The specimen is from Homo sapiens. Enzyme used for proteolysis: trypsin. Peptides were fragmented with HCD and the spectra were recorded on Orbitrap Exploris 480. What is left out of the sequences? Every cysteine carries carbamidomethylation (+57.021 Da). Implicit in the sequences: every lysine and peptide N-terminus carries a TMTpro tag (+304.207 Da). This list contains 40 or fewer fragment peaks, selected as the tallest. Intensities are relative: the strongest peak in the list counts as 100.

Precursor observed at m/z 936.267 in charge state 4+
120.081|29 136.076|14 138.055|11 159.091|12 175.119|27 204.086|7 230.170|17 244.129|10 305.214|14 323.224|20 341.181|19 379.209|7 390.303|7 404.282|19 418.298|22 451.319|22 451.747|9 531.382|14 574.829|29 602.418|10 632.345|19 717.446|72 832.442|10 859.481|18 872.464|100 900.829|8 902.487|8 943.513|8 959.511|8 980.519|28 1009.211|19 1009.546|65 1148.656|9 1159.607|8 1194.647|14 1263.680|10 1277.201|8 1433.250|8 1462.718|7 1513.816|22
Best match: LLADPTGAFGKETDLLLDDSLVSIFGNRR
Reliability: 90%
Runners-up: n/a
Modified residues: only the fixed ones
Molecular formula: C155[13C]14H275N39[15N]4O51
Monoisotopic mass: 3741.0598 Da
Share of listed intensity explained: 40%
Bonds covered: 8 of 28
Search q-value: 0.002
Protein match: Peroxiredoxin-5, mitochondrial (PRDX5, P30044)
Protein positions: 149-177
Taxon: Homo sapiens
Measured neutral mass: 3741.039 Da
Residues the ladder does not order: P5-D14, L15-D18, S20-R28
Peak annotations: Imm-F 120.081 | y1 175.119 | intact tag 305.214 | a1 390.303 | b1 418.298 | b2 531.382 | y10^2 574.829 | b3 602.418 | y11^2 632.345 | b4 717.446 | y7-NH3 832.442 | y15^2 859.481 | y25^3 1009.211 | y10 1148.656 | y11 1263.680